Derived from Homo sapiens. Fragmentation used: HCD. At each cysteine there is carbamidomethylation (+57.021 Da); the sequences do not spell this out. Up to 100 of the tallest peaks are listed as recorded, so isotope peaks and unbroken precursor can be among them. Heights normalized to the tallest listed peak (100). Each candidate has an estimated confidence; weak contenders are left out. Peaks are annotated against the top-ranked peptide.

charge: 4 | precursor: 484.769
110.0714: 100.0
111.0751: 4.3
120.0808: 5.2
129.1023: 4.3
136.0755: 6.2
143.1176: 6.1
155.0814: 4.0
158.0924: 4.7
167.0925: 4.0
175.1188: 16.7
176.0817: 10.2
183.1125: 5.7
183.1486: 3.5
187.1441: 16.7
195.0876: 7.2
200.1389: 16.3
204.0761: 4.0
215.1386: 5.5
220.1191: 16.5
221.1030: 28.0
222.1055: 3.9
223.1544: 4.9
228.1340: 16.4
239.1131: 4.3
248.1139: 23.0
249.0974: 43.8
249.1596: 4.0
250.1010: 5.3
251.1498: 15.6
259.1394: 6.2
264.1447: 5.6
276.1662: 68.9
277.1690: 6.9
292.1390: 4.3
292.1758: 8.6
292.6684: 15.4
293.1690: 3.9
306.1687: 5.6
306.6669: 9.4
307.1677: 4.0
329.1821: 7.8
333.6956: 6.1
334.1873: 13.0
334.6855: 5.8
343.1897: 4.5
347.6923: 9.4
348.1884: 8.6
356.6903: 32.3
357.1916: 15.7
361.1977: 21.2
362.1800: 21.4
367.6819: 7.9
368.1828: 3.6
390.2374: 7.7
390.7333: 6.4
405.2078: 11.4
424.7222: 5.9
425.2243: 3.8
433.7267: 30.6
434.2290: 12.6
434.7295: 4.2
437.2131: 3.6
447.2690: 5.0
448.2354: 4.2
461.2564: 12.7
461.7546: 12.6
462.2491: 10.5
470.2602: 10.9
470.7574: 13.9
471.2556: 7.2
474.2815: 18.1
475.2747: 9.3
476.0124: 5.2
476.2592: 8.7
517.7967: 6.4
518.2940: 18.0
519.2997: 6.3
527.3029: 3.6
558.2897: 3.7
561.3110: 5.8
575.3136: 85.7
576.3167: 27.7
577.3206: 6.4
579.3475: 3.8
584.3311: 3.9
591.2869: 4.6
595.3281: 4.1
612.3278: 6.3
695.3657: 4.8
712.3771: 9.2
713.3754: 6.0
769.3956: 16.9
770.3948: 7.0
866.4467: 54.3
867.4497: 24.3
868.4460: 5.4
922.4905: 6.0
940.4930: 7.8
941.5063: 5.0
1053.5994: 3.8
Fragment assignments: y1 +R = 175.1188 | y2 +T = 276.1662 | y3 +E = 405.2078 | y4 +L = 518.2940 | y5 +G = 575.3136 | y6 +H = 712.3771 | y6²⁺ = 356.6903 | y7 +G = 769.3956 | y8 +P = 866.4467 | y8²⁺ = 433.7267 | b10²⁺ = 584.3311 | y1-NH3 = 158.0924 | y2-NH3 = 259.1394 | y5-NH3 = 558.2897 | y8-H2O²⁺ = 424.7222 | y11-NH3²⁺ = 595.3281 | b2-H2O = 248.1139 | b2-NH3 = 249.0974 | b3-H2O = 361.1977 | b3-NH3 = 362.1800 | b4-H2O = 474.2815 | b5-NH3 = 612.3278 | b5-H2O²⁺ = 306.1687 | b5-NH3²⁺ = 306.6669 | b8-NH3 = 940.4930 | b8-H2O²⁺ = 470.2602 | b8-NH3²⁺ = 470.7574 | b9-NH3²⁺ = 527.3029 | internal PG = 155.0814 | internal GH-CO = 167.0925 | internal TL-CO = 187.1441 | internal GH = 195.0876 | internal LN-CO = 200.1389 | internal TL = 215.1386 | internal HT-H2O = 221.1030 | internal HL-CO = 223.1544 | internal LN = 228.1340 | internal HT = 239.1131 | internal HL = 251.1498 | internal PGH = 292.1390 | internal TLN = 329.1821 | internal HGLE = 437.2131 | internal PGHGL = 462.2491 | internal PGHGLE = 591.2869 | immonium H = 110.0714 | immonium H 13C = 111.0751 | internal HT-H2O 13C = 222.1055 | b2-NH3 13C = 250.1010 | y2 13C = 277.1690 | b5-NH3²⁺ 13C = 307.1677 | y6²⁺ 13C = 357.1916 | y8-H2O²⁺ 13C = 425.2243 | y8²⁺ 13C = 434.2290 | y8²⁺ 13C2 = 434.7295 | b8-NH3²⁺ 13C = 471.2556 | y4 13C = 519.2997 | y5 13C = 576.3167 | y5 13C2 = 577.3206 | y6 13C = 713.3754 | y7 13C = 770.3948 | y8 13C = 867.4497 | y8 13C2 = 868.4460
Call: QHLLHTLNLPGHGLETR, probability 0.99
PTMs: none
Calculated monoisotopic mass: 1935.0439 Da
Share of listed intensity explained: 78%
Bonds covered: 8 of 16
Protein match: Kallistatin (SERPINA4, P29622)
Position in protein: 122-138
Taxon: Homo sapiens